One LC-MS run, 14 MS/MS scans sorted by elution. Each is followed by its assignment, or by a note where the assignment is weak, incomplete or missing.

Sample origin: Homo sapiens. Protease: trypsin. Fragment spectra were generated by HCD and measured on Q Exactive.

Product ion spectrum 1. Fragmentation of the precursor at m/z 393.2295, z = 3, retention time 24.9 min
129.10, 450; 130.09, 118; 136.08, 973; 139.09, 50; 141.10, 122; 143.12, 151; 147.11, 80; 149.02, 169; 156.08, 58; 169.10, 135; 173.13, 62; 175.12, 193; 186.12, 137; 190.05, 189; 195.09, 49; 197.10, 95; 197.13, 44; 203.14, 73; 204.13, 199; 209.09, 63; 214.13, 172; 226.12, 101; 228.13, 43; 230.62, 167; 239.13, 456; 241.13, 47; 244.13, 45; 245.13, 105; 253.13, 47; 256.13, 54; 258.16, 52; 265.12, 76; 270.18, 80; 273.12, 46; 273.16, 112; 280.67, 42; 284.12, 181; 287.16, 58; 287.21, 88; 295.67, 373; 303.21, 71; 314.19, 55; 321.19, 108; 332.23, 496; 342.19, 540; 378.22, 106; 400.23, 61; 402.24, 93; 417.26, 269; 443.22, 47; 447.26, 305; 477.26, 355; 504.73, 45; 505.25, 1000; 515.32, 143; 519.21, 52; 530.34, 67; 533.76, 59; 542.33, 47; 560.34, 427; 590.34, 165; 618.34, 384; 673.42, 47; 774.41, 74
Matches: {"GRQYLLDK[Carbamidomethyl]K": "70%"}
Assignments:
y1-H2O 129.10
y1-NH3 130.09
Imm-Y 136.08
y1 147.11
b2-NH3 197.10
b2 214.13
b4++ 253.13
y4++ 280.67
y2 332.23
b3 342.19
y3 447.26
a4 477.26
b4 505.25
y4-H2O 542.33
y4 560.34
a5 590.34
b5 618.34
y5 673.42

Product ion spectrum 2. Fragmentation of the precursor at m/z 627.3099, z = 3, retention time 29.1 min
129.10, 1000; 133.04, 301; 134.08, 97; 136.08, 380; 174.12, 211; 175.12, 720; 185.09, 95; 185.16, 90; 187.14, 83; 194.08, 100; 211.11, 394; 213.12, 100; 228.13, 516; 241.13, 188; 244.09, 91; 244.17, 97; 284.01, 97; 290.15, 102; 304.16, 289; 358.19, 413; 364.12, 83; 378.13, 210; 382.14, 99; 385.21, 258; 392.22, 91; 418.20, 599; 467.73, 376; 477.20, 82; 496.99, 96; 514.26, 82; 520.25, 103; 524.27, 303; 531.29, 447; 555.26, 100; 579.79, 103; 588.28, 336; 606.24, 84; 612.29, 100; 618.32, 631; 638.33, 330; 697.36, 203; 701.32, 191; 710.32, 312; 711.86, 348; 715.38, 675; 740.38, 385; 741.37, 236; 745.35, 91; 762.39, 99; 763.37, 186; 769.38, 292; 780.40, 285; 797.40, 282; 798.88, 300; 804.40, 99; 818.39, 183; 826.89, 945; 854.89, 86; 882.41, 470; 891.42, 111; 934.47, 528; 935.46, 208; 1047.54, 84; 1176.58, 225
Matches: {"VQDDFVEIH[Carbamidomethyl]GKHNER": "30%", "VQDDFVEIHGK[Carbamidomethyl]HNER": "20%", "VQDDFVEIHGKH[Carbamidomethyl]NER": "20%"}
Assignments (top candidate):
y1 175.12
b2-NH3 211.11
b2 228.13
int. QD 244.09
y2 304.16
int. DDF 378.13
y3 418.20
y7++ 467.73
int. DDFV 477.20
y8++ 524.27
y4 555.26
y9-H2O++ 579.79
y10++ 638.33
y11++ 711.86
y6 740.38
y12++ 769.38
y13++ 826.89
y14-NH3++ 882.41
y7 934.47
y8 1047.54
y9 1176.58

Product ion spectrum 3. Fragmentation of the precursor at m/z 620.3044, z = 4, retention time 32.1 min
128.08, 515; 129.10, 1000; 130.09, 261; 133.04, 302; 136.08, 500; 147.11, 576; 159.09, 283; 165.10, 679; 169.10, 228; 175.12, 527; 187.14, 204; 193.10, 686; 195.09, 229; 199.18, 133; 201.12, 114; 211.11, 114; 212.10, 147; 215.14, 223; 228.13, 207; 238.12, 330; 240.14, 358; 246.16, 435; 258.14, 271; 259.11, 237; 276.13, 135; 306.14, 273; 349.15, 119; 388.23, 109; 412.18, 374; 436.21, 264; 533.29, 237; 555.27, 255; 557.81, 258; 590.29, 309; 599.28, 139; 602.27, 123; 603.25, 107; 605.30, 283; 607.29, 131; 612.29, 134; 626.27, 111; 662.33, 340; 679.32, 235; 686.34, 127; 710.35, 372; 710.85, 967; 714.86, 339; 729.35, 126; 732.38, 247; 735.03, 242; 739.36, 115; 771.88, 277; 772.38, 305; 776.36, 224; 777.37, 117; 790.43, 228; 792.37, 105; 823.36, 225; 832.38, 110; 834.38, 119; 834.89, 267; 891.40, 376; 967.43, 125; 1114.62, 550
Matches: {"FQGHSHELNGPC[Carbamidomethyl]PNLKETGVEK": "99%"}
Precursor mass error: +5.1 ppm; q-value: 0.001; From protein: Beta-crystallin B2 (CRYBB2, P43320); Termini: one end was not made by the enzyme
Assignments:
y1-H2O 129.10
y1-NH3 130.09
Imm-C(cam) 133.04
y1 147.11
y2-H2O 258.14
b2-NH3 259.11
b2 276.13
b7++ 412.18
y5 533.29
y10++ 557.81
y6 662.33
y12++ 686.34
y13++ 714.86
b20+++ 735.03
y14++ 771.88
y14++ 13C 772.38
y7 790.43
b7 823.36
y10 1114.62

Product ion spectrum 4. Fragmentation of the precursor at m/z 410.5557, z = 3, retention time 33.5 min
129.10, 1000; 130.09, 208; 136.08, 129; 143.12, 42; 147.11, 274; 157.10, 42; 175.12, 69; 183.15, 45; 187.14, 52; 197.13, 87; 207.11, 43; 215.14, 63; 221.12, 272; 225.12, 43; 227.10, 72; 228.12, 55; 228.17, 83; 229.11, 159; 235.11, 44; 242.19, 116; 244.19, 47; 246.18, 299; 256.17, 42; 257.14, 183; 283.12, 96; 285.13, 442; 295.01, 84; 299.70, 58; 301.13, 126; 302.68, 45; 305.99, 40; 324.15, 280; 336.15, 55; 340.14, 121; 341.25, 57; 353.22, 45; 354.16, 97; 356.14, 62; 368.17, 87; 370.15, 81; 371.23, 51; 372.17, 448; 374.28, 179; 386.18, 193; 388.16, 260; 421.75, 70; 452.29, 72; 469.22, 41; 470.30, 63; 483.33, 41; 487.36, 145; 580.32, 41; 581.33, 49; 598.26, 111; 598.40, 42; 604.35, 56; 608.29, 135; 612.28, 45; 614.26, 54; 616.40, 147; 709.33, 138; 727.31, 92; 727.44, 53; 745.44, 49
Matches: {"H[Oxidation]FSPEELKVK": "65%", "HFSP[Oxidation]EELKVK": "5%"}
Assignments (top candidate):
y1-H2O 129.10
y1-NH3 130.09
y1 147.11
y2-H2O 228.17
y4++ 244.19
y2 246.18
b2-H2O 283.12
y5-H2O++ 299.70
b2 301.13
int. LKV 341.25
int. ELK-H2O 353.22
int. PEE 356.14
b3-H2O 370.15
int. ELK 371.23
y3 374.28
b3 388.16
y7++ 421.75
int. ELKV 470.30
y4 487.36
y5-H2O 598.40
b5 614.26
y5 616.40
y6-H2O 727.44
y6 745.44

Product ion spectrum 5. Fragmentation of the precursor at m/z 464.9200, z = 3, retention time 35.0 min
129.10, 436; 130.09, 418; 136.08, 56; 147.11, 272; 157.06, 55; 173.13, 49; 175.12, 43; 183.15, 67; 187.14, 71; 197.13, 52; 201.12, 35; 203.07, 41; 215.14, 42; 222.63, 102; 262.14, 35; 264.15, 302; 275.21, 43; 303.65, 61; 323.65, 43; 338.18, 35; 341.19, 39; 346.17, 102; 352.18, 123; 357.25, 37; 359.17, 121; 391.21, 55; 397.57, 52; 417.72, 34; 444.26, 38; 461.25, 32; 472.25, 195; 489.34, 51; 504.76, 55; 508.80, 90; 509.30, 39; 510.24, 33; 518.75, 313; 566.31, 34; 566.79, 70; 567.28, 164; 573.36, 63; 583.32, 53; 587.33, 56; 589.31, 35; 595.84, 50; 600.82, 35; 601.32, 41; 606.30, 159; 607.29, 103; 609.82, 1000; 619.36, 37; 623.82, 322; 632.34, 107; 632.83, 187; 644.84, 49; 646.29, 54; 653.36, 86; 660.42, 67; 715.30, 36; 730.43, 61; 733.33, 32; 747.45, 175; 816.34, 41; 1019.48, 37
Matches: no peptide assigned

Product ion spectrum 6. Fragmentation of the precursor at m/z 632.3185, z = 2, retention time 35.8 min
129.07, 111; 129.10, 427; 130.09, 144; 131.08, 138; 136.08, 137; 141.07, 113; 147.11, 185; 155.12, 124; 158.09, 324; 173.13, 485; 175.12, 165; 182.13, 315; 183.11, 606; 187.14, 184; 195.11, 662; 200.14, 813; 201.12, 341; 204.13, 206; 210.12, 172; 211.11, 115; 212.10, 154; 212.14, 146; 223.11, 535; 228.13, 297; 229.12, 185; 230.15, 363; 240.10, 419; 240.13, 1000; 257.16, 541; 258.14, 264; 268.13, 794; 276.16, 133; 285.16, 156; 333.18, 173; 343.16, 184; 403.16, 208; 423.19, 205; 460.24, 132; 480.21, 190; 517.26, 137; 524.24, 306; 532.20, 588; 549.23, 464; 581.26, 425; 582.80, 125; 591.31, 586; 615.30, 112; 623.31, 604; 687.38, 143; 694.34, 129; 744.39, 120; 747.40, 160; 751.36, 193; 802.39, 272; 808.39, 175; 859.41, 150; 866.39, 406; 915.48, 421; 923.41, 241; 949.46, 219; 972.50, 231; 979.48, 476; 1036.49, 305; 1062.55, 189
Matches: {"QVLDNLTM[Oxidation]E[Carbamidomethyl]K": "35%", "QVLD[Carbamidomethyl]NLTM[Oxidation]EK": "20%", "[Carbamidomethyl]-QVLDNLTM[Oxidation]EK": "5%"}
Assignments (top candidate):
y1-H2O 129.10
y1-NH3 130.09
y1 147.11
a2 200.14
b2-H2O 210.12
b2-NH3 211.11
b2 228.13
y2 333.18
int. LDN 343.16
y3 480.21
y4-CH4SO 517.26
y4 581.26
prec-H2O++ 623.31
y5 694.34
y6-CH4SO 744.39
y6 808.39
y7-CH4SO 859.41
y7 923.41
y8-CH4SO 972.50
y8 1036.49

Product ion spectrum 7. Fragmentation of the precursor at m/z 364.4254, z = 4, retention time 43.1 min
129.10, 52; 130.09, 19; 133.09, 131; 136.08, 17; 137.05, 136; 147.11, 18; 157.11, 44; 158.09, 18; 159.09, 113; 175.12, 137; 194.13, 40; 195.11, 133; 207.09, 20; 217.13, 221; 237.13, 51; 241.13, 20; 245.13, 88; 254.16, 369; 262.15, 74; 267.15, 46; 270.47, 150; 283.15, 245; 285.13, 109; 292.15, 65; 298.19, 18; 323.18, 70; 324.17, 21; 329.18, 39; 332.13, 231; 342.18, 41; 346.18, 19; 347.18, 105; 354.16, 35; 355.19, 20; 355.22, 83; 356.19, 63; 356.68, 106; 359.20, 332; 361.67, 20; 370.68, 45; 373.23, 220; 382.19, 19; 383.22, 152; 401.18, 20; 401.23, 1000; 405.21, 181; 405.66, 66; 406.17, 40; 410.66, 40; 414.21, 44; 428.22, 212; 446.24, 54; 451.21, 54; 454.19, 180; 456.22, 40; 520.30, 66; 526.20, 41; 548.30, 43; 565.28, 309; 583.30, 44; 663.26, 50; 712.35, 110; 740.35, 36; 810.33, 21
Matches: {"RPFFPFHS[Phospho]PSR": "99%"}
Precursor mass error: +4.7 ppm; From protein: Alpha-crystallin B chain (CRYAB, P02511)
Assignments:
y1-H2O 157.11
y1-NH3 158.09
y1 175.12
b2-NH3 237.13
y2-NH3 245.13
b2 254.16
y2 262.15
y5-H3PO4++ 283.15
int. FH 285.13
b5++ 323.18
y5++ 332.13
y6-H3PO4++ 356.68
y3 359.20
a3 373.23
b3-H2O 383.22
y9+++ 401.18
b3 401.23
y7-H3PO4++ 405.21
y4-H3PO4 428.22
y7++ 454.19
a4 520.30
y4 526.20
b4 548.30
y5-H3PO4 565.28
y5 663.26
y6-H3PO4 712.35
y6 810.33

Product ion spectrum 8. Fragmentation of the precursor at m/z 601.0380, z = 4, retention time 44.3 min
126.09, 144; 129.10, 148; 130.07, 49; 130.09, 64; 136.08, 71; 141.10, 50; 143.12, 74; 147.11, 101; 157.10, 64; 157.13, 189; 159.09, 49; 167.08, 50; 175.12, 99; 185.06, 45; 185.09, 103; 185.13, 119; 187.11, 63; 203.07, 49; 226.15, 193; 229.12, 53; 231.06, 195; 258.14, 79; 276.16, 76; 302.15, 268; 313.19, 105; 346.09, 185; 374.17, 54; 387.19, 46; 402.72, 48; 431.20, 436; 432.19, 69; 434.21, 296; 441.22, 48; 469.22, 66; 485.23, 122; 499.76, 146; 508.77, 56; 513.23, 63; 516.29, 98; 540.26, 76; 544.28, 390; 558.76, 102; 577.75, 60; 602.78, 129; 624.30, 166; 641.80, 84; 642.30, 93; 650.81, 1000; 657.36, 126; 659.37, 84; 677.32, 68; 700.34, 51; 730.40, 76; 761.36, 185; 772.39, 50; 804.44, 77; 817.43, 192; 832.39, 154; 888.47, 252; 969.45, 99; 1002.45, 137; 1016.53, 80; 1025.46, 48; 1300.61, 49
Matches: {"K[Acetyl]MEIIDDDVPSFHAHGYQEK": "45%", "[Acetyl]-KMEIIDDDVPSFHAHGYQEK": "40%"}
From protein: Beta-crystallin B2 (CRYBB2, P43320)
Assignments (top candidate):
Imm-K(ac)-NH3 126.09
y1-H2O 129.10
y1-NH3 130.09
Imm-Y 136.08
a1 143.12
y1 147.11
int. PS-CO 157.10
int. PS-H2O 167.08
int. PS 185.09
int. DD-CO 203.07
int. ID 229.12
int. DD 231.06
y2-H2O 258.14
y2 276.16
b2 302.15
int. DDD 346.09
int. MEI 374.17
y3-NH3 387.19
b3 431.20
y11+++ 434.21
int. PSFH 469.22
y8++ 485.23
a4 516.29
int. PSFHA 540.26
b4 544.28
y9++ 558.76
y5 624.30
y11-H2O++ 641.80
y11-H2O++ 13C 642.30
y11++ 650.81
b5 657.36
int. PSFHAH 677.32
y12++ 700.34
y6 761.36
b6 772.39
y7 832.39
y8 969.45
b8 1002.45
y11 1300.61

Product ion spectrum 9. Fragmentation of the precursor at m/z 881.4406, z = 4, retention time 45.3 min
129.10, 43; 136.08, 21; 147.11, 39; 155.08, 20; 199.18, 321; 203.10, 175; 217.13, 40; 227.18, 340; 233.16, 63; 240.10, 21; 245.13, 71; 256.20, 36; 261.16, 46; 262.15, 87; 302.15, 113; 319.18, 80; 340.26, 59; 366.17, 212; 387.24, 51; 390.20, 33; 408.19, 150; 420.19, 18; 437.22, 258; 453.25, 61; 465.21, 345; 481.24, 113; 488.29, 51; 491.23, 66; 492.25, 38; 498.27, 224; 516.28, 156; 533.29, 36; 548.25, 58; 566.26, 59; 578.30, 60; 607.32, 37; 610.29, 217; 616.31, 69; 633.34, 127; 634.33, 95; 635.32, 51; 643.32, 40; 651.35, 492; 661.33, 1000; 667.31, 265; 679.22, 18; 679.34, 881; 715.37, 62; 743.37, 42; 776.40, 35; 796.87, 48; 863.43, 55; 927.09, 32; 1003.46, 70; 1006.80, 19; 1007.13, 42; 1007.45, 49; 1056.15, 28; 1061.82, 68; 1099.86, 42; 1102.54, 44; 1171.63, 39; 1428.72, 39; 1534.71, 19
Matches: {"IIIFEQENFQGHSHELNGPC[Carbamidomethyl]PNLK[Carboxymethyl]ETGVEK": "25%"}
Assignments:
y1-H2O 129.10
y1 147.11
a2 199.18
b2 227.18
b3 340.26
y5 533.29
y10-NH3++ 578.30
y12++ 715.37
y24+++ 927.09
y27+++ 1061.82
y19++ 1102.54

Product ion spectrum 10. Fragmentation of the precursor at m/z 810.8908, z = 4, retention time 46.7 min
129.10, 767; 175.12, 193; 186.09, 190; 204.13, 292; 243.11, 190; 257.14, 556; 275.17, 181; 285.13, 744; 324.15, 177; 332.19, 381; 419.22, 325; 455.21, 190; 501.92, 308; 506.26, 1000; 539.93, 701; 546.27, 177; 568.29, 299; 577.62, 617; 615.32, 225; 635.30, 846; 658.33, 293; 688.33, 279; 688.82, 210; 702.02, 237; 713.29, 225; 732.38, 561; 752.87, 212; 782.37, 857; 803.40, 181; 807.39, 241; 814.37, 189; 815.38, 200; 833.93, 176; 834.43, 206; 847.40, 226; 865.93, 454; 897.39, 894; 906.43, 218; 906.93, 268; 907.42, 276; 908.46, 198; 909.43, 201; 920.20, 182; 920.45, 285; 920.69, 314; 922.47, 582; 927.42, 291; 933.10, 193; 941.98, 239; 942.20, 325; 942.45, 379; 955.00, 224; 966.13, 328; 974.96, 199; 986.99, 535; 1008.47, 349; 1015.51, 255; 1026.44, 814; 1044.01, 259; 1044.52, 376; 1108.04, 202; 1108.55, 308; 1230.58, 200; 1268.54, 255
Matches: {"M[Oxidation]RLEKEIETYH[Carbamidomethyl]NLLEGGQEDFESSGAGK": "50%", "M[Oxidation]RLEKEIE[Carbamidomethyl]TYHNLLEGGQEDFESSGAGK": "15%", "M[Oxidation]RLEK[Carbamidomethyl]EIETYHNLLEGGQEDFESSGAGK": "5%"}
Assignments (top candidate):
y1-H2O 129.10
int. GQ 186.09
y2 204.13
int. GGQ 243.11
y3 275.17
y4 332.19
y5 419.22
b11+++ 501.92
y6 506.26
b12+++ 539.93
b4 546.27
b13+++ 577.62
b14+++ 615.32
y7 635.30
b15+++ 658.33
y8 782.37
b6 803.40
b13++ 865.93
y9 897.39
b14++ 922.47
b15++ 986.99
b16++ 1015.51
y10 1026.44
b17++ 1044.01
b17++ 13C 1044.52
b18++ 1108.04
b18++ 13C 1108.55
y13 1268.54

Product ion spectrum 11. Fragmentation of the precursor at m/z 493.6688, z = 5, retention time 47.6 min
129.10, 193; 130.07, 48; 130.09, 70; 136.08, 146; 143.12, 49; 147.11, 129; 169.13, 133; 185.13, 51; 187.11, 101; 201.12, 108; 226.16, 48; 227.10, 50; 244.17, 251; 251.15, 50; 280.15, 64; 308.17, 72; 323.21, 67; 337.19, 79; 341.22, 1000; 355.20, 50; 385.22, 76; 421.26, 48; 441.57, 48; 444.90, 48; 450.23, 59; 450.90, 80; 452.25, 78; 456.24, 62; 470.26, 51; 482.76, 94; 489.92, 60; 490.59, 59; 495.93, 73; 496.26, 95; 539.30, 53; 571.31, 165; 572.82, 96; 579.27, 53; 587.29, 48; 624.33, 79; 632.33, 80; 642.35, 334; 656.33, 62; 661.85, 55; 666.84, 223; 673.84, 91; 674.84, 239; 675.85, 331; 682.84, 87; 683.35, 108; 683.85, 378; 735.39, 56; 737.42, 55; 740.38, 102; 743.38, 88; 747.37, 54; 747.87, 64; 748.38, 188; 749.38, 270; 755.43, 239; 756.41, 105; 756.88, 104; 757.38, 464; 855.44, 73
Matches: {"LRDKQWHLEGSFP[Oxidation]VLATEPPK": "70%"}
Assignments:
y1-H2O 129.10
y1-NH3 130.09
y1 147.11
int. LA 185.13
y2-H2O 226.16
int. EP 227.10
y2 244.17
int. HL 251.15
y3-H2O 323.21
y3 341.22
b3 385.22
b11+++ 450.90
y4-H2O 452.25
y4 470.26
b7++ 482.76
b8++ 539.30
y5 571.31
b10++ 632.33
y6 642.35
b11-H2O++ 666.84
b11++ 675.85
y7-H2O 737.42
b12-H2O++ 740.38
b12++ 749.38
y7 755.43
b14++ 855.44

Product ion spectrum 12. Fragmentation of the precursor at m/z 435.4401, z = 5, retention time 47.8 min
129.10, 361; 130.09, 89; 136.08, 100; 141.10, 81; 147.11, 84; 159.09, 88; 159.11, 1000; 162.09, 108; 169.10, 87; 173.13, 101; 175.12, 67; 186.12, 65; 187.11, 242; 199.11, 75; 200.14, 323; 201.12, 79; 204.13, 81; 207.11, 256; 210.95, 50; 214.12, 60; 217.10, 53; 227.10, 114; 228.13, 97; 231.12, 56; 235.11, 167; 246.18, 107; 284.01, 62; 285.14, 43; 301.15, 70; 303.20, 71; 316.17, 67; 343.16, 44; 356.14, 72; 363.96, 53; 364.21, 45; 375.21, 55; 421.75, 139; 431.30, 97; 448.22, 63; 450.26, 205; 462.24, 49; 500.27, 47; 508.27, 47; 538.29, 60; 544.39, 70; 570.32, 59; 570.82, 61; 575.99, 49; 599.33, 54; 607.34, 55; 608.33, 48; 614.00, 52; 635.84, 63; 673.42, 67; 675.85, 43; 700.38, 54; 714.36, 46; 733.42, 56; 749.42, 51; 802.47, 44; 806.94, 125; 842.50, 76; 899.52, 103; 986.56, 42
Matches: {"FSVNLDVKHFSPEELK[Carbamidomethyl]VK": "60%", "FSVNLDVKHFSPEELKVK[Carbamidomethyl]": "10%"}
Assignments (top candidate):
y1-H2O 129.10
y1-NH3 130.09
y1 147.11
a2 207.11
b2-H2O 217.10
b2 235.11
y2 246.18
int. SVN 301.15
b3-H2O 316.17
int. NLD 343.16
int. PEE 356.14
y3 431.30
b4 448.22
y7++ 450.26
y4 544.39
y14+++ 575.99
y15+++ 614.00
y10++ 635.84
y5 673.42
y12++ 749.42
y6 802.47
y13++ 806.94
y7 899.52
y8 986.56

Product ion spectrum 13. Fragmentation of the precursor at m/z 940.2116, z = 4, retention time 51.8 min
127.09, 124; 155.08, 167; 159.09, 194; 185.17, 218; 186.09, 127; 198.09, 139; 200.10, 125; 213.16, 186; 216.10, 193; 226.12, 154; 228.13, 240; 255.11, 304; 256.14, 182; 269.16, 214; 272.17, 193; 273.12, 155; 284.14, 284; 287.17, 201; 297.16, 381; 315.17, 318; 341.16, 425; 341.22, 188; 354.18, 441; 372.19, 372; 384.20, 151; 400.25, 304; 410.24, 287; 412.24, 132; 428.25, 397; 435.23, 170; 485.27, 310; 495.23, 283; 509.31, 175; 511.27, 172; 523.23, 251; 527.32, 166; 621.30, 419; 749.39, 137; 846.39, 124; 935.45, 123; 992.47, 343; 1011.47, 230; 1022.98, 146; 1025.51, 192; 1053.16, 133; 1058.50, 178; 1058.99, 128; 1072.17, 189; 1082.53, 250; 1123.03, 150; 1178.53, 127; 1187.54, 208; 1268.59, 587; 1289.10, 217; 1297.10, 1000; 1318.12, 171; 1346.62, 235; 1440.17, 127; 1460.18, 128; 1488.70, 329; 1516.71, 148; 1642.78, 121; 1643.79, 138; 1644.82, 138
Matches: {"AGSVLVQAGPWVGYEQANC[Carbamidomethyl]KGEQFVFE[Carbamidomethyl]KGEYPR": "65%", "AGSVLVQAGPWVGYEQANC[Carbamidomethyl]KGEQFVFEK[Carbamidomethyl]GEYPR": "5%"}
Assignments (top candidate):
int. GP-CO 127.09
int. GP 155.08
Imm-W 159.09
int. VL-CO 185.17
int. AN 186.09
b3-H2O 198.09
int. QA 200.10
int. VL 213.16
b3 216.10
int. AGP 226.12
int. VQ 228.13
int. PW-CO 256.14
y2 272.17
int. PW 284.14
a4 287.17
b4-H2O 297.16
b4 315.17
int. GPW 341.16
int. LVQ 341.22
int. QAGP 354.18
int. E[Carbamidomethyl]KG 372.19
a5 400.25
b5-H2O 410.24
b5 428.25
y3 435.23
b6-H2O 509.31
b6 527.32
y5 621.30
y6 749.39
y7 935.45
y24+++ 992.47
y25+++ 1011.47
y16++ 1022.98
b20++ 1058.50
y8 1082.53
y19-NH3++ 1178.53
y20++ 1268.59
b24++ 1289.10
y21++ 1297.10
y22++ 1346.62
y25++ 1516.71
y13 1642.78
y13 13C 1643.79

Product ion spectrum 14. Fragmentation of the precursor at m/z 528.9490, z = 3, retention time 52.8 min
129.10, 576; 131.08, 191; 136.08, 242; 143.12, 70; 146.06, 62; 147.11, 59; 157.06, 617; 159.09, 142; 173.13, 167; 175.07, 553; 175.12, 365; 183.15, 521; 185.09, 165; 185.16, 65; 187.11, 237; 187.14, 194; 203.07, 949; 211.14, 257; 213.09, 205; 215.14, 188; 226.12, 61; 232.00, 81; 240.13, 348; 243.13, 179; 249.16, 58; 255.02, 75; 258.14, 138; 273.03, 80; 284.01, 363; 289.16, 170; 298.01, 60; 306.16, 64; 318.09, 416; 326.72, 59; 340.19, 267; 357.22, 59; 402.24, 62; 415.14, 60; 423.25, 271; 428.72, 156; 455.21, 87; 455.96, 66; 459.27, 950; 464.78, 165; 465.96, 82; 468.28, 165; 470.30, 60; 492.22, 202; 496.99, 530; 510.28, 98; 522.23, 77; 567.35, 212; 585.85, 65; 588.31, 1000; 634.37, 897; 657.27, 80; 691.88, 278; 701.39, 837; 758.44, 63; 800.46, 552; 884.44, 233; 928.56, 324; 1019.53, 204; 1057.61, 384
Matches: {"SDDPIEKVIEGINR": "99%"}
Precursor mass error: +6.1 ppm; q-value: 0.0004; From protein: Suprabasin (SBSN, Q6UWP8); Termini: one end was not made by the enzyme
Assignments:
a2 175.07
y1 175.12
int. PI-CO 183.15
int. DP-CO 185.09
b2 203.07
int. PI 211.14
int. DP 213.09
int. IE-CO 215.14
int. EK-H2O 240.13
int. IE 243.13
int. EK 258.14
y2 289.16
b3 318.09
int. PIE 340.19
int. EKV 357.22
y3 402.24
b4 415.14
y11+++ 423.25
int. DPIE 455.21
y4 459.27
y8++ 464.78
int. PIEK 468.28
int. IEKV 470.30
int. PIEKV 567.35
y10++ 585.85
y5 588.31
y11++ 634.37
b6 657.27
y12++ 691.88
y6 701.39
y7 800.46
b8 884.44
y8 928.56
y9 1057.61